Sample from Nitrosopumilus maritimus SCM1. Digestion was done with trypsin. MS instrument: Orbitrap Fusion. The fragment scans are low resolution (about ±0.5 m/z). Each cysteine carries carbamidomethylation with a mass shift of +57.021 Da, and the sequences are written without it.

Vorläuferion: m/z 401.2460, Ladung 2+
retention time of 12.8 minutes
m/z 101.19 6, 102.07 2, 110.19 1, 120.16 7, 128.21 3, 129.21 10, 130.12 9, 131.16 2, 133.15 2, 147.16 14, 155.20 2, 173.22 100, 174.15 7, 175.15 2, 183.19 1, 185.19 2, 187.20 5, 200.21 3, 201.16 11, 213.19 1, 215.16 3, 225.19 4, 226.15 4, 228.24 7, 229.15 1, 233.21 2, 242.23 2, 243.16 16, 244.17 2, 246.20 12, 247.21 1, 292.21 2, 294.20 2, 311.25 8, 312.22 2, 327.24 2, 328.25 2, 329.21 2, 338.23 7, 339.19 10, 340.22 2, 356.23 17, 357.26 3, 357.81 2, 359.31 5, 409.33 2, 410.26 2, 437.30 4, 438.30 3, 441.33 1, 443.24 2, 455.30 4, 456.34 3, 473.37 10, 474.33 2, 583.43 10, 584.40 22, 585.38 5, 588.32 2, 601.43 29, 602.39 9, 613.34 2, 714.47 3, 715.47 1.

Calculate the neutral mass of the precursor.
800.477 Da, calculated as (m/z − 1.00728) × 2.

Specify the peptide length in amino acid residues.
7 residues.

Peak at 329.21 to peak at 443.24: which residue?
The residue mass of asparagine (N) is 114.04, which matches the gap of 114.03.

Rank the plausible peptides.
SLQNIVK, 0.99

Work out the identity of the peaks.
{"y1-H2O": 129.21, "y1": 147.16, "a2": 173.22, "b2": 201.16, "y2-H2O": 228.24, "y2": 246.20, "b3-H2O": 311.25, "b3": 329.21, "y3": 359.31, "b4": 443.24, "y4-H2O": 455.30, "y4": 473.37, "y4 13C": 474.33, "y5-H2O": 583.43, "y5-NH3": 584.40, "y5-NH3 13C": 585.38, "y5": 601.43, "y5 13C": 602.39, "y6": 714.47, "y6 13C": 715.47}

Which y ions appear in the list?
y1, y2, y3, y4, y5 and y6.

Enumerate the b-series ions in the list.
b2, b3 and b4.

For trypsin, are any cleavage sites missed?
Count: 0.

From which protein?
Probable transcription termination protein NusA (nusA, A9A465), residues 60 to 66.